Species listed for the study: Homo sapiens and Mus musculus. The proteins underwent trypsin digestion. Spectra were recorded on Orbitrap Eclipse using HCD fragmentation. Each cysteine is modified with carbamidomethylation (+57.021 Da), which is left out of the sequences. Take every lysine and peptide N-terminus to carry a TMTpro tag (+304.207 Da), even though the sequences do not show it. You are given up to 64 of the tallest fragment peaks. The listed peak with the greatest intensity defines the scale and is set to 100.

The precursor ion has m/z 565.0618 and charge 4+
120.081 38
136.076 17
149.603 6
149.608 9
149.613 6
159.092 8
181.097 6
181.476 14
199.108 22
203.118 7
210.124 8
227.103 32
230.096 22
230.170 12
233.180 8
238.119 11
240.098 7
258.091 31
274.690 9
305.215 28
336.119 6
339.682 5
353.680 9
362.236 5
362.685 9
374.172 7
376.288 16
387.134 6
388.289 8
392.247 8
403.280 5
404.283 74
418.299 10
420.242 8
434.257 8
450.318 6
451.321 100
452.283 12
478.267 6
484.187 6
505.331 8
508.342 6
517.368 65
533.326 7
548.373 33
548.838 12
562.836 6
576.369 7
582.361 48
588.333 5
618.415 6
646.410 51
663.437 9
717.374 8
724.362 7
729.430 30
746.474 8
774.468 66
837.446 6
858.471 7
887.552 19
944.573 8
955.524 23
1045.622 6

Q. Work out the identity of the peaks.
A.
m/z 451.321: y1 +K
m/z 582.361: y2 +M
m/z 729.430: y3 +F
m/z 858.471: y4 +E
m/z 955.524: y5 +P
m/z 478.267: y5^2+
m/z 404.283: b1 +V
m/z 517.368: b2 +I
m/z 646.410: b3 +E
m/z 774.468: b4 +Q
m/z 887.552: b5 +L
m/z 944.573: b6 +G
m/z 1045.622: b7 +T
m/z 376.288: a1
m/z 618.415: a3
m/z 746.474: a4
m/z 181.097: int(TP-H2O)
m/z 199.108: int(TP)
m/z 227.103: int(PE)
m/z 230.096: int(PC-CO)
m/z 258.091: int(PC)
m/z 374.172: int(PEF)
m/z 387.134: int(CPE)
m/z 484.187: int(PCPE)
m/z 120.081: imm. F
m/z 305.215: cleaved tag

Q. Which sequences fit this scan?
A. VIEQLGTPCPEFMK
ID confidence: confident

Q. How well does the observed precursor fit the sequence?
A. The mass error is +1.7 ppm, as the calculated m/z is 565.0609.

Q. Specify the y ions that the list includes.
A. y1, y2, y3, y4 and y5.

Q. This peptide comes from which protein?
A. Mitogen-activated protein kinase 8 (MAPK8, P45983, Homo sapiens), residues 237 to 250; number of other genes with the same peptide: 3.